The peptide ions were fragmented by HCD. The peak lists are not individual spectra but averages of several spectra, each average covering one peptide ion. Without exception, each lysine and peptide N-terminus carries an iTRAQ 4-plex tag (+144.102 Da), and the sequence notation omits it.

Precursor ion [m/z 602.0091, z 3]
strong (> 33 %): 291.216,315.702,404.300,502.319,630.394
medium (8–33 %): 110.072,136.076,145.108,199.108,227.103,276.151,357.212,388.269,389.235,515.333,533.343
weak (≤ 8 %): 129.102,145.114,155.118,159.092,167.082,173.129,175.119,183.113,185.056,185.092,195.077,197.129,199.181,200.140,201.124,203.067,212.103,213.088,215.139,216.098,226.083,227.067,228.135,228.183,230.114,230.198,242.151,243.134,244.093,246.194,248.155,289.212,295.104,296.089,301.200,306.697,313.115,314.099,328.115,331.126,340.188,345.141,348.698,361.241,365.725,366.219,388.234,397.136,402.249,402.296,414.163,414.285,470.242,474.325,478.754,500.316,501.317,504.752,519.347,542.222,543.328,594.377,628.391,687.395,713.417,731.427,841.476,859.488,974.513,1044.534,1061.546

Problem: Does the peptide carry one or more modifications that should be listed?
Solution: No, none.

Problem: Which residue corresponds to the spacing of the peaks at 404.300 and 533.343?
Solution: The gap comes to 129.043. The residue that fits is glutamate (E), residue mass 129.043.

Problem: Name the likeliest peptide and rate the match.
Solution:
1. MLIQTQDSIPEIK, 99%

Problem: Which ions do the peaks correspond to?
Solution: cleaved tag = 145.11, int. SI-CO = 173.13, int. SI-H2O = 183.11, int. DS-H2O = 185.06, int. PE-CO = 199.11, int. SI = 201.12, int. DS = 203.07, int. QT-H2O = 212.10, int. EI-CO = 215.14, int. QD-CO = 216.10, int. PE = 227.10, int. QT = 230.11, int. IQ = 242.15, int. EI = 243.13, int. QD = 244.09, a1 = 248.16, b1 = 276.15, y1 = 291.22, y4-H2O 2+ = 306.70, int. QDS-H2O = 313.12, y4 2+ = 315.70, int. QDS = 331.13, int. IPE = 340.19, int. TQD = 345.14, a2 = 361.24, b2 = 389.24, y2 = 404.30, a3 = 474.33, b3 = 502.32, y3-H2O = 515.33, y3 = 533.34, b5-H2O = 713.42, b5 = 731.43, b6-H2O = 841.48, b6 = 859.49, b7 = 974.51, b8 = 1061.55

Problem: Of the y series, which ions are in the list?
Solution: y1, y2, y3 and y4.

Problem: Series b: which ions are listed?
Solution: b1, b2, b3, b5, b6, b7 and b8.

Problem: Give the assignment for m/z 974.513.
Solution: Assignment for m/z 974.513: b7, i.e. the first 7 residues (MLIQTQD), charge 1+.